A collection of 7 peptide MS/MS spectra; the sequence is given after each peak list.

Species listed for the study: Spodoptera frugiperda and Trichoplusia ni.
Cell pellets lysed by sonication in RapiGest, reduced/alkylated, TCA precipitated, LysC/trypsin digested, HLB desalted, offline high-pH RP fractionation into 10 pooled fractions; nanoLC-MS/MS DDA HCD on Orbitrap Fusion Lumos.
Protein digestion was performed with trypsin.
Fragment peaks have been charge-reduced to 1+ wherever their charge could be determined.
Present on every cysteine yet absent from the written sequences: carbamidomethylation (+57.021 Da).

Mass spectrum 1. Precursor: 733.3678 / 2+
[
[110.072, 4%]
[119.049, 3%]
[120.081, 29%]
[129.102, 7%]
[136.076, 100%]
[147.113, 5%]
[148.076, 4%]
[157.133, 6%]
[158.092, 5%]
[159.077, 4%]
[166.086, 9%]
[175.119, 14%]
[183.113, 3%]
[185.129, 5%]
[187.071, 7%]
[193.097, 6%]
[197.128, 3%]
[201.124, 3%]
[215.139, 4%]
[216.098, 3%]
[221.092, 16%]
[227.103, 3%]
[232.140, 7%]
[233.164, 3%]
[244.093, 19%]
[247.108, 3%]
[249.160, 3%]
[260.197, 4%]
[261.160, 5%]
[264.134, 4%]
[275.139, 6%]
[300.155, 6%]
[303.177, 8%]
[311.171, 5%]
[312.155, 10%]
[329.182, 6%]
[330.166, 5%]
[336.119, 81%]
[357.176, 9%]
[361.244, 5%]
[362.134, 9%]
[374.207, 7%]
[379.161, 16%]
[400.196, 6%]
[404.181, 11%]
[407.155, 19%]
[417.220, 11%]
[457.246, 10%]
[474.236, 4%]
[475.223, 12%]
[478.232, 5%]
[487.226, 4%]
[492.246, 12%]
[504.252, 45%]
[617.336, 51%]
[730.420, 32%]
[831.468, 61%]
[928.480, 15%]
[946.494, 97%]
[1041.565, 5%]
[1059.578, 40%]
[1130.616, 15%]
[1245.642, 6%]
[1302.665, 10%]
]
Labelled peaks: 175.119: y1+ +R | 232.140: y2+ +G | 303.177: y3+ +A | 417.220: y4+ +N | 504.252: y5+ +S | 617.336: y6+ +L | 730.420: y7+ +L | 831.468: y8+ +T | 946.494: y9+ +D | 1059.578: y10+ +L | 1130.616: y11+ +A | 1245.642: y12+ +D | 1302.665: y13+ +G | 221.092: b2+ +YG | 336.119: b3+ +D | 407.155: b4+ +A | 158.092: y1-NH3+ | 400.196: y4-NH3+ | 487.226: y5-NH3+ | 928.480: y9-H2O+ | 1041.565: y10-H2O+ | 193.097: a2+ | 379.161: a4+ | 157.133: int. AL-CO | 159.077: int. DA-CO | 183.113: int. LS-H2O | 185.129: int. AL | 187.071: int. DA | 197.128: int. TL-H2O | 201.124: int. LS | 215.139: int. TL | 244.093: int. GDA | 300.155: int. DAL | 312.155: int. LDT-H2O | 330.166: int. LDT | 357.176: int. GDAL | 136.076: Imm-Y
Plausible peptides:
1. YGDALDTLLSNAGR - almost certain
Bonds covered: 13 of 13

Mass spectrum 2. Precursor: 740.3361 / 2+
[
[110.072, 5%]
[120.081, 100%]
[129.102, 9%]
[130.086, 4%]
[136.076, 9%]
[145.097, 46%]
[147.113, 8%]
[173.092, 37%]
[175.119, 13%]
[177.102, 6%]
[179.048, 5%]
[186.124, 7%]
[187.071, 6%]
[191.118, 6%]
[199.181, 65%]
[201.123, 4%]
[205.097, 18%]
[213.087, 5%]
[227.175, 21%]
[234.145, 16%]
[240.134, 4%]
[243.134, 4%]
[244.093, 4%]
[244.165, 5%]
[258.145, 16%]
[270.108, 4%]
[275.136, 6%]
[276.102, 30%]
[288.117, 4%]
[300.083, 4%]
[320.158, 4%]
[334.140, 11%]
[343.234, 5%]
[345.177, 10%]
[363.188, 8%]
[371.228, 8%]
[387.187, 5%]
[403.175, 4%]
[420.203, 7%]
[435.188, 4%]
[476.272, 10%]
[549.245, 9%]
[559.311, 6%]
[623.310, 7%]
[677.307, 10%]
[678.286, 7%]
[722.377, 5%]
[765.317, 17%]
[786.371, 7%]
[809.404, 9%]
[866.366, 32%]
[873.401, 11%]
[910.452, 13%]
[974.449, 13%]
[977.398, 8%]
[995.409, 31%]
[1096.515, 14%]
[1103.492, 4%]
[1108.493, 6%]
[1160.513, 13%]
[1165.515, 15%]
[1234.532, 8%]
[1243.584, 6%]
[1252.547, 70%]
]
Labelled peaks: 147.113: y1+ +K | 234.145: y2+ +S | 363.188: y3+ +E | 476.272: y4+ +I | 623.310: y5+ +M[+15.9949] | 786.371: y6+ +Y | 873.401: y7+ +S | 974.449: y8+ +T | 1103.492: y9+ +E | 1160.513: y10+ +G | 173.092: b2+ +TA | 320.158: b3+ +F | 129.102: y1-H2O+ | 130.086: y1-NH3+ | 345.177: y3-H2O+ | 559.311: y5-CH4SO+ | 722.377: y6-CH4SO+ | 809.404: y7-CH4SO+ | 910.452: y8-CH4SO+ | 1096.515: y10-CH4SO+ | 1243.584: y11-CH4SO+ | 145.097: a2+ | 270.108: int. GET-H2O | 288.117: int. GET | 334.140: int. FGE | 435.188: int. FGET | 120.081: Imm-F | 136.076: Imm-Y
Plausible peptides:
1. TAFGETSYM[+15.9949]IESK - almost certain
Bonds covered: 11 of 12

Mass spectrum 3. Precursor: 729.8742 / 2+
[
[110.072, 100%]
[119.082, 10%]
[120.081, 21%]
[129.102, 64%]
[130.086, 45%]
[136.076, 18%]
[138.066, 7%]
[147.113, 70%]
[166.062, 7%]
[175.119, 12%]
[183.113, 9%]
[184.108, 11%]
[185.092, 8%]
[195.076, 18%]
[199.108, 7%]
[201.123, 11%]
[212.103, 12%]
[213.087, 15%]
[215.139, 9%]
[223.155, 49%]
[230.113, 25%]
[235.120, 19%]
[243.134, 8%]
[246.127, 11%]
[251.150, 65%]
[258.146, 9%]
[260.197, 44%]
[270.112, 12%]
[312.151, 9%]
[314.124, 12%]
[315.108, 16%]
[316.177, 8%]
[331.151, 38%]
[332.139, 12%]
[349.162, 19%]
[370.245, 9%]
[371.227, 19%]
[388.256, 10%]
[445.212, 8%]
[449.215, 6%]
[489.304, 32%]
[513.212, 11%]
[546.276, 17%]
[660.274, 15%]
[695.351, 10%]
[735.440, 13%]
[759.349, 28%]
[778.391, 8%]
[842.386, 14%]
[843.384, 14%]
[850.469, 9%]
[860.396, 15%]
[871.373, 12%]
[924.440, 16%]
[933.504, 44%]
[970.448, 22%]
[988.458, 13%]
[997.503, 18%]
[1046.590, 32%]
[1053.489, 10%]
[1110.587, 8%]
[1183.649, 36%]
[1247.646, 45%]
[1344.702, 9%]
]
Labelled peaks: 147.113: y1+ +K | 260.197: y2+ +I | 388.256: y3+ +Q | 489.304: y4+ +T | 735.440: y6+ +FV | 850.469: y7+ +D | 997.503: y8+ +M[+15.9949] | 1110.587: y9+ +L | 1247.646: y10+ +H | 1344.702: y11+ +P | 212.103: b2+ +NP | 349.162: b3+ +H | 871.373: b7+ | 970.448: b8+ +V | 129.102: y1-H2O+ | 130.086: y1-NH3+ | 370.245: y3-H2O+ | 371.227: y3-NH3+ | 933.504: y8-CH4SO+ | 1046.590: y9-CH4SO+ | 1183.649: y10-CH4SO+ | 195.076: b2-NH3+ | 331.151: b3-H2O+ | 332.139: b3-NH3+ | 1053.489: b9-H2O+ | 184.108: a2+ | 843.384: a7+ | 183.113: int. VT-H2O | 201.123: int. VT | 223.155: int. HL-CO | 230.113: int. TQ | 235.120: int. PH | 251.150: int. HL | 513.212: int. HLM[+15.9949]D | 110.072: Imm-H | 120.081: Imm-F
Plausible peptides:
1. NPHLM[+15.9949]DFVTQIK - almost certain
Bonds covered: 11 of 11

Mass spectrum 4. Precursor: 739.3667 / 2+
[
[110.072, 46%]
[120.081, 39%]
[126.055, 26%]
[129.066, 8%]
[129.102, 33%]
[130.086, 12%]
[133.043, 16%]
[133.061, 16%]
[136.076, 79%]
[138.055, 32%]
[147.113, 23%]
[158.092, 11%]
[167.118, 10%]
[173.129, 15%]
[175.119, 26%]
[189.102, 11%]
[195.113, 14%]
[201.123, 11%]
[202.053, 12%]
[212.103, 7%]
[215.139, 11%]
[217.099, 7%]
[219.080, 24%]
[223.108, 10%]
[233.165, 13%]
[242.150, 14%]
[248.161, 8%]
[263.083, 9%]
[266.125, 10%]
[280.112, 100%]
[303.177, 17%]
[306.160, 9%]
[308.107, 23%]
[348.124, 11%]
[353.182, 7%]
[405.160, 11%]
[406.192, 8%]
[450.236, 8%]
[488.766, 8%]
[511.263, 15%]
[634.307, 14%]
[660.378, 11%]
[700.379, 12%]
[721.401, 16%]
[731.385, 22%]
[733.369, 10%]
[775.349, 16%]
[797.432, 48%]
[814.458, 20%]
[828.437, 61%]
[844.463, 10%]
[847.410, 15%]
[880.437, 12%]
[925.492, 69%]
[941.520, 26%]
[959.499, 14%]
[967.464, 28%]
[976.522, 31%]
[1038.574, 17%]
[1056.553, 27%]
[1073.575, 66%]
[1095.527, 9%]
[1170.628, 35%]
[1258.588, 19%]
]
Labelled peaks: 133.061: y1+ +N | 511.263: y4+ +HQI | 721.401: y6+ +PI | 976.522: y9+ +PSA | 488.766: y9++ | 1073.575: y10+ +P | 1170.628: y11+ +P | 308.107: b2+ +CF | 405.160: b3+ +P | 967.464: b9+ | 959.499: y9-NH3+ | 1056.553: y10-NH3+ | 133.043: a1+ | 280.112: a2+ | 353.182: int. PPSA | 450.236: int. PPPSA | 110.072: Imm-H | 120.081: Imm-F
Plausible peptides:
1. CFPPPSAPIHQIN - almost certain
Bonds covered: 6 of 12

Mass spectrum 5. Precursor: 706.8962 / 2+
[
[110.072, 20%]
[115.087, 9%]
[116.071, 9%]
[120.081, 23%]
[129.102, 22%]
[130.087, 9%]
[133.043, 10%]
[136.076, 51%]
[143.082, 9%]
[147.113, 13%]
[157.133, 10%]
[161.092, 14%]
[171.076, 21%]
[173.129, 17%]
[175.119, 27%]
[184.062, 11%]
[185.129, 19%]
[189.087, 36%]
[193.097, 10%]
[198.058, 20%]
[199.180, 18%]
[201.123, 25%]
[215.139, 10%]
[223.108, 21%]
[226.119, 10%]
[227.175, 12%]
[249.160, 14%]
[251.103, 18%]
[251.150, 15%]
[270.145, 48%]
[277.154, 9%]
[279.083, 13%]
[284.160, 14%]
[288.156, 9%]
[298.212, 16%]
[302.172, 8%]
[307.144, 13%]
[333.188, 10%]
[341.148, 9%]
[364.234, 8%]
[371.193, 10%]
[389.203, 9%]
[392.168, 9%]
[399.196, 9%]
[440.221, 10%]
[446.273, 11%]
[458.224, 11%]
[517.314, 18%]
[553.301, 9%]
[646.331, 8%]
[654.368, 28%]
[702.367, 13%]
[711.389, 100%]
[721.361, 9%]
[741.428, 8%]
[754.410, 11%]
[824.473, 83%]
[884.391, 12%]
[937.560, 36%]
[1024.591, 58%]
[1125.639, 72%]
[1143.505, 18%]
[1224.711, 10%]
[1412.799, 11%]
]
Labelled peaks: 175.119: y1+ +R | 333.188: y3+ +AS | 446.273: y4+ +L | 517.314: y5+ +A | 654.368: y6+ +H | 711.389: y7+ +G | 824.473: y8+ +L | 937.560: y9+ +L | 1024.591: y10+ +S | 1125.639: y11+ +T | 1224.711: y12+ +V | 189.087: b2+ +ST | 288.156: b3+ +V | 389.203: b4+ +T | 171.076: b2-H2O+ | 270.145: b3-H2O+ | 371.193: b4-H2O+ | 458.224: b5-H2O+ | 161.092: a2+ | 157.133: int. AL-CO | 173.129: int. TV-CO | 185.129: int. AL | 199.180: int. LL-CO | 201.123: int. TV | 227.175: int. LL | 284.160: int. TVT-H2O | 302.172: int. TVT | 110.072: Imm-H
Plausible peptides:
1. STVTSLLGHALASR - almost certain
Bonds covered: 11 of 13; Protein: Cytosolic Fe-S cluster assembly factor NUBP1 homolog (LOC118272910, A0A2H1V348)

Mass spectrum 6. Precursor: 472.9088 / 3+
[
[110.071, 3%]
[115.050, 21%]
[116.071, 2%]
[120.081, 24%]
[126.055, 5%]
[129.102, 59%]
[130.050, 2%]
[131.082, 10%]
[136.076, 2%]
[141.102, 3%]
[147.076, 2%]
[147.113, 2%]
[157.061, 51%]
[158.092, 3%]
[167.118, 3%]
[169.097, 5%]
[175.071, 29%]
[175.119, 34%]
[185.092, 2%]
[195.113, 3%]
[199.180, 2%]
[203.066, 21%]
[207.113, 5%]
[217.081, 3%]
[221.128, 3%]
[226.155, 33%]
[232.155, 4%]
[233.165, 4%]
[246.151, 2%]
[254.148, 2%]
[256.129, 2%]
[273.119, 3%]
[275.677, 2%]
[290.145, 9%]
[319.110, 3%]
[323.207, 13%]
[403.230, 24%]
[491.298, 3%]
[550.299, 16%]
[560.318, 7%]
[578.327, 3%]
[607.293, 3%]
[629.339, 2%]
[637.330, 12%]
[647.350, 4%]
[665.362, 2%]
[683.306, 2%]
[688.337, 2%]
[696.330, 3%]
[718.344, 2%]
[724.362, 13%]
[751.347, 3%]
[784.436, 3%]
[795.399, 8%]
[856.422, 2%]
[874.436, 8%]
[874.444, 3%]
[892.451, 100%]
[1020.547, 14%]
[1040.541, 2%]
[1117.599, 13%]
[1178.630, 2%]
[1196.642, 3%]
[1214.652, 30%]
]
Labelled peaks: 175.119: y1+ +R | 290.145: y2+ +D | 403.230: y3+ +L | 550.299: y4+ +F | 637.330: y5+ +S | 724.362: y6+ +S | 795.399: y7+ +A | 892.451: y8+ +P | 1020.547: y9+ +K | 1117.599: y10+ +P | 1214.652: y11+ +P | 203.066: b2+ +SD | 158.092: y1-NH3+ | 273.119: y2-NH3+ | 874.444: y8-H2O+ | 1196.642: y11-H2O+ | 175.071: a2+ | 141.102: int. PA-CO | 167.118: int. PP-CO | 169.097: int. PA | 195.113: int. PP | 226.155: int. PK | 256.129: int. PAS | 323.207: int. PPK | 491.298: int. PPKPA | 578.327: int. PPKPAS | 120.081: Imm-F
Plausible peptides:
1. SDPPKPASSFLDR - almost certain
Bonds covered: 11 of 12

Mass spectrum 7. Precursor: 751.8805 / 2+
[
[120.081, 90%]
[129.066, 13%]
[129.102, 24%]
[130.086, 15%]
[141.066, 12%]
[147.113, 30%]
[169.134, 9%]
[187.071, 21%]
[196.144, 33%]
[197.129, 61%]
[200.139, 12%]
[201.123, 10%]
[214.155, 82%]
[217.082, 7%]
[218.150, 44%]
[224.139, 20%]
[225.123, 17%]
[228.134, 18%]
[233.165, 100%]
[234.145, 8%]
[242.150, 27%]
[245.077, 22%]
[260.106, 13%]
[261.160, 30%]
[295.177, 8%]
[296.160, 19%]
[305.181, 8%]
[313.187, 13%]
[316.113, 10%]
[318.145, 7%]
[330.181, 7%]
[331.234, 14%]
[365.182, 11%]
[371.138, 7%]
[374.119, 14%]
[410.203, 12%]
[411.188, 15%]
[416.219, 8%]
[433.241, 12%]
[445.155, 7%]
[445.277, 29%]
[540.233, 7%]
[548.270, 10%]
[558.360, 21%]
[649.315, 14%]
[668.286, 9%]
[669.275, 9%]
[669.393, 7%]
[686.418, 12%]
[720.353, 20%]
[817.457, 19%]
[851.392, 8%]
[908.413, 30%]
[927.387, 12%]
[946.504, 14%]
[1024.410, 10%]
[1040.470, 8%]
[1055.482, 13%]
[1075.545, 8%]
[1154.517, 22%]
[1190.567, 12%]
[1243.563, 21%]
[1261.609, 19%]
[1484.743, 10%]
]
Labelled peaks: 147.113: y1+ +K | 218.150: y2+ +A | 331.234: y3+ +I | 445.277: y4+ +N | 558.360: y5+ +L | 686.418: y6+ +Q | 817.457: y7+ +M | 946.504: y8+ +E | 1075.545: y9+ +E | 1190.567: y10+ +D | 1261.609: y11+ +A | 242.150: b2+ +QL | 313.187: b3+ +A | 129.102: y1-H2O+ | 130.086: y1-NH3+ | 200.139: y2-H2O+ | 201.123: y2-NH3+ | 669.393: y6-NH3+ | 224.139: b2-H2O+ | 225.123: b2-NH3+ | 295.177: b3-H2O+ | 296.160: b3-NH3+ | 410.203: b4-H2O+ | 411.188: b4-NH3+ | 540.233: b5-NH3+ | 668.286: b6-H2O+ | 669.275: b6-NH3+ | 927.387: b8-H2O+ | 1040.470: b9-H2O+ | 1154.517: b10-H2O+ | 214.155: a2+ | 187.071: int. AD | 217.082: int. DE-CO | 228.134: int. LN | 245.077: int. DE | 260.106: int. MQ | 316.113: int. ADE | 374.119: int. DEE | 445.155: int. ADEE
Plausible peptides:
1. QLADEEMQLNIAK - almost certain
Bonds covered: 11 of 12